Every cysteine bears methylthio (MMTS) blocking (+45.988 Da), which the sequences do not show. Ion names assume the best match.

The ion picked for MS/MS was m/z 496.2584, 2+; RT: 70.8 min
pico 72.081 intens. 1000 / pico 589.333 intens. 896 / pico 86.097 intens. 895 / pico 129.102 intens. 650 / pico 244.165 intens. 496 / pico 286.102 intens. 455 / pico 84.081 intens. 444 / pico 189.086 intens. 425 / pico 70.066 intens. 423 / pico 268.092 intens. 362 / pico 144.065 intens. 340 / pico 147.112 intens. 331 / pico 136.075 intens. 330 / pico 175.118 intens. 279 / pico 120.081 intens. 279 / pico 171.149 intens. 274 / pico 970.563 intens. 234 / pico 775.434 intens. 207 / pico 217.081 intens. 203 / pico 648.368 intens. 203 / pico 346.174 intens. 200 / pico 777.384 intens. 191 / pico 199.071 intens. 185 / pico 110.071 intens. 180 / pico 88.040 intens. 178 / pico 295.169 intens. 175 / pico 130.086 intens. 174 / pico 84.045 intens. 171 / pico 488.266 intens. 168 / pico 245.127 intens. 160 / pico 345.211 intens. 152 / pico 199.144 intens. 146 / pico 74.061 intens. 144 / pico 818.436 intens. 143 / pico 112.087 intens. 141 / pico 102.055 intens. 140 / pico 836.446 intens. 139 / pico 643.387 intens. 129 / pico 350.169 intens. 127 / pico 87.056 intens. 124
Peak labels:
m/z 72.081: imm(V)
m/z 589.333: y5
m/z 129.102: y1-18
m/z 244.165: y2
m/z 286.102: b3-18
m/z 84.081: imm(K-17)
m/z 189.086: a2
m/z 70.066: imm(P)
m/z 147.112: y1
m/z 120.081: imm(F)
m/z 775.434: y7
m/z 217.081: b2
m/z 346.174: internal PFT
m/z 199.071: b2-18
m/z 88.040: a1
m/z 295.169: y5^2
m/z 130.086: y1-17
m/z 245.127: internal PF
m/z 345.211: y3
m/z 74.061: imm(T)
Rank 1: DTSVPFTPK
Confidence: very strong, 99%
Mods: none; Chemical formula: C45H70N10O15; Error: +0.0 ppm; Backbone bonds with an ion: 5 of 8; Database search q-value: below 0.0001; Organism: Saccharomyces cerevisiae

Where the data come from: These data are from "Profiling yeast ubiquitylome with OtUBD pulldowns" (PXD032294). Sample: Saccharomyces cerevisiae. Recorded for this sample: material: whole cell lysate, affinity pulldown eluate; medium: YPD; time: mid-exponential phase. Digestion enzyme: trypsin. The instrument used was Q Exactive.